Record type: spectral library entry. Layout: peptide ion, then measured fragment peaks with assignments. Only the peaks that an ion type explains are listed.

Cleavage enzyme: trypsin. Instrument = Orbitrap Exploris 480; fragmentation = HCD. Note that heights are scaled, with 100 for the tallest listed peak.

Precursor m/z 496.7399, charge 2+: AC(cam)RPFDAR
(112.087 6) [immonium R-NH3]
(158.092 6) [y1-NH3]
(175.119 20) [y1]
(204.080 4) [a2]
(229.130 5) [y2-NH3]
(232.075 7) [b2]
(246.156 100) [y2]
(360.155 4) [int. PFD]
(388.176 11) [b3]
(605.304 27) [y5]
(744.378 5) [y6-NH3]
(747.324 72) [b6]
Certainty: 95%